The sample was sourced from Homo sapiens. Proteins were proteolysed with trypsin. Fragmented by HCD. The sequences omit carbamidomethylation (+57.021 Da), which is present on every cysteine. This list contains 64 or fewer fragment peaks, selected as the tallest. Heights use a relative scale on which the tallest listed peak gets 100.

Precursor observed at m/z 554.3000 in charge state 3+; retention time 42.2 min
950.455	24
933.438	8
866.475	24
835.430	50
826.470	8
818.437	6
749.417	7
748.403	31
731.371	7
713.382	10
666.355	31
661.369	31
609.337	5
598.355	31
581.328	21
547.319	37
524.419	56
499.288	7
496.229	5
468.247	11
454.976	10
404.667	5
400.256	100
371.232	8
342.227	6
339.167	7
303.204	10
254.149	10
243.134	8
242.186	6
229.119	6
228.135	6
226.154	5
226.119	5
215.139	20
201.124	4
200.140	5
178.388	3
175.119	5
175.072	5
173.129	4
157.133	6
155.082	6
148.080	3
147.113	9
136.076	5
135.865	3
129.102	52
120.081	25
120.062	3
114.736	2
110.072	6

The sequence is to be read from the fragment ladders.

The precursor has m/z 554.3000 and charge 3+, which gives a neutral mass of 1659.878 Da.

With water plus a proton (19.018) as the starting point, the y ladder from the C-terminus reads:
y1 147.113: +128.095 = K
y(n) 303.204: +156.091 = a gap that may be R, or G + V (this step gives no order)
y(n) 400.256: +97.052 = P
y(n) 547.319: +147.063 = F
y(n) 661.369: +114.050 = N
y(n) 748.403: +87.034 = S
y(n) 835.430: +87.027 = S
y(n) 950.455: +115.025 = D
Mass difference, last y ion to MH+: 710.43 = a gap, not read here

b ions in order from the N-terminus, measured from a proton (1.007):
b2 242.186: +241.179 = a gap that may be K + L/I (this step gives no order)
b3 371.232: +129.046 = E
b5 598.355: +227.123 = a gap that may be A + R, or L/I + N, or Q + V (this step gives no order)
b7 826.470: +228.115 = a gap that may be D + L/I, or E + V (this step gives no order)

Across the two ladders, b 598.355 to the complement of y 950.455: 113.08 = L/I

The steps fix [241.179]E[227.123]LDSSNFP[156.091]K, where a mass stands for residues that they leave open. Mass does not tell L from I, so L stands for either.

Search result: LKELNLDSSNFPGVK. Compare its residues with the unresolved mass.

241.179: LK, 241.179 by calculation
227.123: LN, 227.127 by calculation
156.091: GV, 156.090 by calculation
Calculated mass 1659.883 Da; observed 1659.878 Da.

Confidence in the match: 0.99
Explained peaks:
y1+	147.11
y3+	303.20
y4+	400.26
y5+	547.32
y6+	661.37
y7+	748.40
y8+	835.43
y9+	950.46
b2+	242.19
b3+	371.23
b5+	598.36
b7+	826.47
y1-H2O+	129.10
y7-NH3+	731.37
y9-NH3+	933.44
b5-NH3+	581.33
internal PG	155.08
internal SS	175.07
internal LN-CO	200.14
internal LD-CO	201.12
internal EL-CO	215.14
internal LN	228.14
internal LD	229.12
internal EL	243.13
internal PGV	254.15
imm(F)	120.08